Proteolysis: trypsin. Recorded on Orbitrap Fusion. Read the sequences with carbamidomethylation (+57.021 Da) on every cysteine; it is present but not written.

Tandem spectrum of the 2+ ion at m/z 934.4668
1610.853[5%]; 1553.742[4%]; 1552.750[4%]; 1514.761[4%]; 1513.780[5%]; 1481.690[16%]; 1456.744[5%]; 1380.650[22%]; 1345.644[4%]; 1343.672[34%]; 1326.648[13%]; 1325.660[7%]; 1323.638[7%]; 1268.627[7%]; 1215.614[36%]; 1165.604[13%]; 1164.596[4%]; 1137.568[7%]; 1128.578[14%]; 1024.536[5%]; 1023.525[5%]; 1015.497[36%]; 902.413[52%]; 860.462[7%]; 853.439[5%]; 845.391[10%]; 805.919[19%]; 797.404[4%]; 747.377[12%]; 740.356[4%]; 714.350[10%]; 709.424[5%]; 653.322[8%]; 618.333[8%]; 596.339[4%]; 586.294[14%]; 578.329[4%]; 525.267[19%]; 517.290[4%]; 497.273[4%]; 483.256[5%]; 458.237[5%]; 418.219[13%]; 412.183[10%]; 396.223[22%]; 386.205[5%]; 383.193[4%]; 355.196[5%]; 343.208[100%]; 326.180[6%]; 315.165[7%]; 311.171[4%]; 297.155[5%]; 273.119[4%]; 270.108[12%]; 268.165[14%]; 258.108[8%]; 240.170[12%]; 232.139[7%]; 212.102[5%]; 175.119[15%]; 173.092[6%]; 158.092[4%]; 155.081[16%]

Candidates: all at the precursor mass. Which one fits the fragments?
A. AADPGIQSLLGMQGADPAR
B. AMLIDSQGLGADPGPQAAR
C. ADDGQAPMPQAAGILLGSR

A, sequence AADPGIQSLLGMQGADPAR.

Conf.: 99%
Peak identities:
155.081  int. PG
158.092  y1-NH3
175.119  y1
258.108  b3
268.165  int. PGI
270.108  int. DPG
326.180  y3-NH3
343.208  y3
383.193  int. DPGI
386.205  int. GIQS
396.223  int. PGIQ
412.183  b5
458.237  y4
483.256  int. PGIQS
497.273  a6
525.267  b6
586.294  y6
596.339  int. PGIQSL
653.322  b7
714.350  y7
740.356  b8
797.404  y16-NH3++
805.919  y16++
845.391  y8
853.439  b9
902.413  y9
1015.497  y10
1128.578  y11
1137.568  b12-NH3
1215.614  y12
1325.660  y13-H2O
1326.648  y13-NH3
1343.672  y13
1456.744  y14
1513.780  y15